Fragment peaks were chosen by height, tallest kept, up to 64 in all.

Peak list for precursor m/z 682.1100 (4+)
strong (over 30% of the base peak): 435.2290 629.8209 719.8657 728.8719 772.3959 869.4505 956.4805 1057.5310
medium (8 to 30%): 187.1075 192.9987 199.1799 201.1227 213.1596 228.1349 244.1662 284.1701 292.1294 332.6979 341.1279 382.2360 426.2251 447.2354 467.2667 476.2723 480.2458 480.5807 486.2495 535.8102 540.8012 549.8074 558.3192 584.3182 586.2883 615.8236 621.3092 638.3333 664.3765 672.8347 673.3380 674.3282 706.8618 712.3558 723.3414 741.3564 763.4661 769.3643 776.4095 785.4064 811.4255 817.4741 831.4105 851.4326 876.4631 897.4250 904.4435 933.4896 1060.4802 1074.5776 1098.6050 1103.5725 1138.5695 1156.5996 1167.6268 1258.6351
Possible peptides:
1) RLLSHGVTSFC(+57.02)PTLVTSPPEVYHK | confident, 99%
Formula: C123H193N33O35S
Mass error: +1.9 ppm
Cleavages seen: 14 of 23
Taxon: Mus musculus
Precursor neutral mass: 2724.411 Da
Order not shown by the fragments: R1-G6, P12-T13, P19-V21, H23-K24
Fragment annotation: 284.1701 -> y(2); 447.2354 -> y(3); 772.3959 -> y(6); 869.4505 -> y(7); 435.2290 -> y(7)^2+; 956.4805 -> y(8); 1057.5310 -> y(9); 1156.5996 -> y(10); 621.3092 -> y(16)^3+; 332.6979 -> b(6)^2+; 382.2360 -> b(7)^2+; 476.2723 -> b(9)^2+; 1098.6050 -> b(10); 549.8074 -> b(10)^2+; 1258.6351 -> b(11); 629.8209 -> b(11)^2+; 728.8719 -> b(13)^2+; 486.2495 -> b(13)^3+; 785.4064 -> b(14)^2+; 851.4326 -> y(7)-H2O; 426.2251 -> y(7)-H2O^2+; 467.2667 -> b(9)-H2O^2+; 540.8012 -> b(10)-H2O^2+; 719.8657 -> b(13)-H2O^2+; 776.4095 -> b(14)-H2O^2+; 876.4631 -> b(16)-H2O^2+; 201.1227 -> int. LS; 213.1596 -> int. LV; 586.2883 -> int. PPEVY; 723.3414 -> int. PPEVYH

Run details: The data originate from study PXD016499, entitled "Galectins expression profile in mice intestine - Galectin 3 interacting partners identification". Biological source: Mus musculus. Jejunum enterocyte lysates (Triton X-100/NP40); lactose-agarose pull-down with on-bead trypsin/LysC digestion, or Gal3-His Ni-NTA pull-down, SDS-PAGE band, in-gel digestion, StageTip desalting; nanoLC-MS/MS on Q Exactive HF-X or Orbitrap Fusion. Sample details: strain: C57BL/6; material: jejunum enterocytes. The proteins underwent trypsin digestion. Fragmentation = HCD.